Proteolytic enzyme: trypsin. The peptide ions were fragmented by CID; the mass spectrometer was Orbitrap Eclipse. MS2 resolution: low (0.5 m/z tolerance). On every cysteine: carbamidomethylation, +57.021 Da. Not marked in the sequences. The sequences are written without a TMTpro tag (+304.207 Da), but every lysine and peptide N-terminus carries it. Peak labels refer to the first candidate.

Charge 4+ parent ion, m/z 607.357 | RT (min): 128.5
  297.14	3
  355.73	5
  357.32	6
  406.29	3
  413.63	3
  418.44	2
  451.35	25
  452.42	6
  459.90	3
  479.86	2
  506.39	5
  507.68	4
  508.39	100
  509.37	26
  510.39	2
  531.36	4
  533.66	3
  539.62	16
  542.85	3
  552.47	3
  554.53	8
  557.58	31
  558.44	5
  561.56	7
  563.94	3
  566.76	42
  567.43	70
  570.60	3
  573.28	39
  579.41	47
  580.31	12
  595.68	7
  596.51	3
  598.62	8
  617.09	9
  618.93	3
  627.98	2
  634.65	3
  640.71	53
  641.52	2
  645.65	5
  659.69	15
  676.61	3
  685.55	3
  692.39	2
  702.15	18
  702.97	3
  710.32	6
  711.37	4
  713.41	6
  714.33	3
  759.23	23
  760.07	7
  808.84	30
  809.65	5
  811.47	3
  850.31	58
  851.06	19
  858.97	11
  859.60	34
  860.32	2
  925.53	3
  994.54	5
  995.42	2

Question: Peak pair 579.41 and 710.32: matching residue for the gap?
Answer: The separation is 130.91, consistent with methionine (M) at residue mass 131.04.

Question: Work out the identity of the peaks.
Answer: 451.35 [y1], 508.39 [y2], 579.41 [y3], 710.32 [y4], 811.47 [y5], 702.15 [b9 2+], 759.23 [b10 2+], 808.84 [b11 2+], 858.97 [b12 2+], 850.31 [b12-H2O 2+], 509.37 [y2 13C]

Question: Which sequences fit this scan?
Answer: FRPLQLETINVTMAGK (almost certain)

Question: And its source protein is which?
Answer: ATP-dependent DNA helicase Q1 (RECQL, P46063), residues 92 to 107.

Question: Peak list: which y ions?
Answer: y1, y2, y3, y4 and y5.

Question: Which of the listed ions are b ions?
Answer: b9, b10, b11 and b12.